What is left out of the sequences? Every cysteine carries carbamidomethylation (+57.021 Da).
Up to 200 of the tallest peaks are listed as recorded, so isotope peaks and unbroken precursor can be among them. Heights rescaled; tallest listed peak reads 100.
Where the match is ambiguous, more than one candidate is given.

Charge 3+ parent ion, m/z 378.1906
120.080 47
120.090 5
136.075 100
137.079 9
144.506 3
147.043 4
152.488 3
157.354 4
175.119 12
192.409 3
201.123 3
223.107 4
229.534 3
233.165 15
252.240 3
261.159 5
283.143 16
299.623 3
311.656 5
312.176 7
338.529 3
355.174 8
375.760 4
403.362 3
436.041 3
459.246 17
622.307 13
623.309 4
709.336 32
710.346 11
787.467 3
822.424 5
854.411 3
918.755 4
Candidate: YFLSYFHR
Confidence in the match: 99%
Elemental formula: C57H73N13O12 | Precursor error: -0.2 ppm | Cleavages seen: 6 of 7 | Protein: MIF4G domain-containing protein (smg-3, C2BR97) | Taxon: Caenorhabditis elegans | Measured neutral mass: 1131.550 Da | Residues the ladder does not order: Y1-F2
Annotation: 175.119 is y1 +R; 312.176 is y2 +H; 459.246 is y3 +F; 622.307 is y4 +Y; 311.656 is y4^2+; 709.336 is y5 +S; 355.174 is y5^2+; 822.424 is y6 +L; 283.143 is a2; 201.123 is internal-LS; 233.165 is internal-FL-CO; 261.159 is internal-FL; 120.080 is immonium F; 136.075 is immonium Y; 137.079 is immonium Y isotope; 623.309 is y4 isotope; 710.346 is y5 isotope

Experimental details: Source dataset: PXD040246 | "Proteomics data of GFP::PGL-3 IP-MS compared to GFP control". The sample was taken from Caenorhabditis elegans. Sample conditions: material: embryos; treatment: heat stress (26 °C); extract: GFP-Trap immunoprecipitation. Digestion protease: trypsin. Measured on Orbitrap Exploris 480 (HCD).